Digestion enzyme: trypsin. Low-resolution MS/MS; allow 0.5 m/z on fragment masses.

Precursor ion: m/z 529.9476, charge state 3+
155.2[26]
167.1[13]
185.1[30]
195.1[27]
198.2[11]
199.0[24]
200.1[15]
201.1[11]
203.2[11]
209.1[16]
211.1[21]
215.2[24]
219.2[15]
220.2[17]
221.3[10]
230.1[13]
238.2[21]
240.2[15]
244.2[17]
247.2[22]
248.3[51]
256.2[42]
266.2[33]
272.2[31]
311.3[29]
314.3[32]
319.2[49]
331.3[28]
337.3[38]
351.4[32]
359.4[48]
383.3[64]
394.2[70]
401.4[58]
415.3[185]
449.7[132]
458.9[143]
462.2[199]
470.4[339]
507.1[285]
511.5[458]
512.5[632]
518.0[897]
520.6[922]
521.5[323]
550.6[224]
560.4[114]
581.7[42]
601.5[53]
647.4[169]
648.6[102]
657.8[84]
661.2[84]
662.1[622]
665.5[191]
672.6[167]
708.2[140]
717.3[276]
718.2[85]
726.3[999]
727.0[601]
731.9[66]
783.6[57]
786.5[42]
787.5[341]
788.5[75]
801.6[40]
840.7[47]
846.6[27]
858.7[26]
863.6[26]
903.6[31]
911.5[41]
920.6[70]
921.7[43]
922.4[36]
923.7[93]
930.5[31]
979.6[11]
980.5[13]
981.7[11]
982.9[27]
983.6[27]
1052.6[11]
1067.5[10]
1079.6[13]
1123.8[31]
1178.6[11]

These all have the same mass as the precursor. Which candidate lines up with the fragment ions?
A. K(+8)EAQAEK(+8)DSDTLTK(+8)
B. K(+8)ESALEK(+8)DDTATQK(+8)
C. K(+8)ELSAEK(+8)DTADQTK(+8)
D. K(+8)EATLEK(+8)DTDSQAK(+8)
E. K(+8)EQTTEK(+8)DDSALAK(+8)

A, that is, K(+8)EAQAEK(+8)DSDTLTK(+8).

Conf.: 0.99
Fragment matches:
y13(2+)	726.3
y9-H2O(2+)	518.0
y12(2+)	662.1
y7	787.5
y4	470.4
b13(2+) or y13-H2O(2+)	717.3
y8(2+)	462.2
b6	665.5
b6-H2O	647.4
y6	672.6
b8(2+)	458.9
y8	923.7
y7 13C	788.5
y7(2+)	394.2
b7(2+)	401.4
b7-H2O	783.6
b2-H2O	248.3
b3-H2O	319.2
b7	801.6
b3	337.3
b2	266.2
y3-H2O	351.4
y10	1123.8
y1	155.2
y9	1052.6